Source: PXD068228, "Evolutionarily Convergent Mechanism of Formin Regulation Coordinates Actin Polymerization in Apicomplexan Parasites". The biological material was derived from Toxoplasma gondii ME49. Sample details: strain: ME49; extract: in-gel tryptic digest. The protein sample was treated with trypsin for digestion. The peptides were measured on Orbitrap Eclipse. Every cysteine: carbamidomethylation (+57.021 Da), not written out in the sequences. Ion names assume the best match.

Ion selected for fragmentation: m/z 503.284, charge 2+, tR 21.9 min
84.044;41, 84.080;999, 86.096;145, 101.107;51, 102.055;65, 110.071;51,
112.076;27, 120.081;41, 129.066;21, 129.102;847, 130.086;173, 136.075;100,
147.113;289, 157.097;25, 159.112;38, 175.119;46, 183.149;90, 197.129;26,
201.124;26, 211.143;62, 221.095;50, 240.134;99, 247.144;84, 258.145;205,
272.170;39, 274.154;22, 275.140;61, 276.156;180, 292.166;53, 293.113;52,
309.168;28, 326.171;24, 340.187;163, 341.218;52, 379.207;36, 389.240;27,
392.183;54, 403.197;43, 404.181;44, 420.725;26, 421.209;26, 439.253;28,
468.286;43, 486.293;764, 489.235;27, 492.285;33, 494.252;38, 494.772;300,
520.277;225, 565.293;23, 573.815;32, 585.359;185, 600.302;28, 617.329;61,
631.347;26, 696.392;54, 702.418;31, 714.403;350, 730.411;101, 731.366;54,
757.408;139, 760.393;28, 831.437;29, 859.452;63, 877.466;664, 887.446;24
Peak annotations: y1 +K 147.113; y2 +E 276.156; y3 +I 389.240; y4 +P 486.293; y5 +V 585.359; y6 +E 714.403; y7 +Y 877.466; b2 +KY 292.166; b3 +E 421.209; b4 +V 520.277; b5 +P 617.329; b5^2 309.168; b6 +I 730.411; b7 +E 859.452; y1-H2O 129.102; y1-NH3 130.086; y2-H2O 258.145; y4-H2O 468.286; y6-H2O 696.392; b2-H2O 274.154; b2-NH3 275.140; b3-H2O 403.197; b3-NH3 404.181; b5-NH3 600.302; a1 101.107; a4 492.285; a6 702.418; precursor-NH3^2 494.772; PI-CO internal 183.149; VP internal 197.129; PI internal 211.143; YE internal 293.113; EVP internal 326.171; PIE internal 340.187; YEV internal 392.183; EVPI internal 439.253; YEVP internal 489.235; imm E-H2O 84.044; imm K-NH3 84.080; imm L/I 86.096; imm E 102.055; imm Y 136.075
Candidate sequences:
* KYEVPIEK (confident, 99%)
Mods: none
Calculated monoisotopic mass: 1004.5542 Da
Protein: DNA topoisomerase I (TGME49_234360, S8F040)
Species: Toxoplasma gondii